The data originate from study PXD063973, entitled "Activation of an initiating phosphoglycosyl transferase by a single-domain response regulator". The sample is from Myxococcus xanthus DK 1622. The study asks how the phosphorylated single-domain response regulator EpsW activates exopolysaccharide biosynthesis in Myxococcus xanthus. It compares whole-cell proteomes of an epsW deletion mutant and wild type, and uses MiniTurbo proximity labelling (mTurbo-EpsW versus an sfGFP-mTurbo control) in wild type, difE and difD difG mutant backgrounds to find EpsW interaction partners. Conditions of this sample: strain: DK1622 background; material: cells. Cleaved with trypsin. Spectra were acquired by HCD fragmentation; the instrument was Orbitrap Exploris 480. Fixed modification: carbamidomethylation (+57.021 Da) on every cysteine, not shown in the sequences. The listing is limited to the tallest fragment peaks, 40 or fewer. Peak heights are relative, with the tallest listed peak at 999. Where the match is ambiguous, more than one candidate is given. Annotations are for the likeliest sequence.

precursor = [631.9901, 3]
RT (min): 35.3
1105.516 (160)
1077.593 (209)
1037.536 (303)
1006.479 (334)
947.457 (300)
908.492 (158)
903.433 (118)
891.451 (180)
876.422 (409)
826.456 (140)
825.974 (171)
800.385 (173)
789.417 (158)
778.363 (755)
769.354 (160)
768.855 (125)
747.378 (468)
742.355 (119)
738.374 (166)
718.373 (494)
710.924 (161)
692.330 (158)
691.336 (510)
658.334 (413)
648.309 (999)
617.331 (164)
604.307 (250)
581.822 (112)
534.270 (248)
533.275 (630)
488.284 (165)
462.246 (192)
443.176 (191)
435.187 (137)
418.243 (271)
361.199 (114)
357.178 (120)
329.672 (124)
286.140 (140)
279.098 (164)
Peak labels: {"y4": 418.243, "y5": 533.275, "y6": 604.307, "y7": 691.336, "y8": 778.363, "y9": 891.451, "y10": 1006.479, "b4": 435.187, "b7": 718.373, "b8": 789.417, "int AVD": 286.140, "int AAVD": 357.178}
What it could be: {"GVYDVLAAVDLSSADAATR": "99%"}
Mods: none | Elemental formula: C81H132N22O30 | Mass error: +0.3 ppm | Matched intensity: 38% | Backbone bonds with an ion: 10 of 18 | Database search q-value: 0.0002 | From protein: Peptidase, M3 (Thimet oligopeptidase) family (MXAN_7104, Q1CWK6) | Protein positions: 100-118 | Taxon: Myxococcus xanthus | Observed mass: 1892.948 Da
Probable co-eluting peptide: LMLPESEFAEVDATWR (3+), giving y2 361.199, y3 462.246, y5 648.309, y6 747.378, b7 800.385, y7 876.422, b8 947.457